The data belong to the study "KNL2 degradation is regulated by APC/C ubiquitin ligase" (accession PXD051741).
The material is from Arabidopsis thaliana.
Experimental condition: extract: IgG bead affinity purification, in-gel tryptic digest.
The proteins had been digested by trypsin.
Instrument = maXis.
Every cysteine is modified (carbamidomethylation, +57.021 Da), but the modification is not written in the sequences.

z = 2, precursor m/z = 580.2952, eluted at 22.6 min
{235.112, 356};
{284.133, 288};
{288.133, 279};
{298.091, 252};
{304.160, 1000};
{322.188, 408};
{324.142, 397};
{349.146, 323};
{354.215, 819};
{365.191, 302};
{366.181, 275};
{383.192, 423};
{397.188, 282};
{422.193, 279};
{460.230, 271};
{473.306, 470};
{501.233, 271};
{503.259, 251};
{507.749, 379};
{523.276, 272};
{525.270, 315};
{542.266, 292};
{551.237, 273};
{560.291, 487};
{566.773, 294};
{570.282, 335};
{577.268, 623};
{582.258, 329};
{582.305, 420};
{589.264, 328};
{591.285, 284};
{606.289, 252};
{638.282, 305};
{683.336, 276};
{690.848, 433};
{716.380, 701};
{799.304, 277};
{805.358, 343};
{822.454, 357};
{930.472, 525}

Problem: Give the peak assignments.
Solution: y6 716.380; y8 930.472; y4 560.291; y2 322.188; y9-NH3++ 507.749; b7-H2O 683.336; b5 501.233

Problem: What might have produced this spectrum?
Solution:
#1 QTDVGVTHFR 0.99

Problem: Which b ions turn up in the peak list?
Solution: b5.

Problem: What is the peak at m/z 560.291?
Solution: At m/z 560.291: y4, corresponding to the last 4 residues (THFR), charge 1+.

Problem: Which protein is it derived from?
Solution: Pre-mRNA-processing-splicing factor 8A (PRP8A, Q9SSD2), residues 1369 to 1378; it is shared, with other genes numbering 2.

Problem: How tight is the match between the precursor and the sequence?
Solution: The error is -2.0 ppm, given a calculated m/z of 580.2964.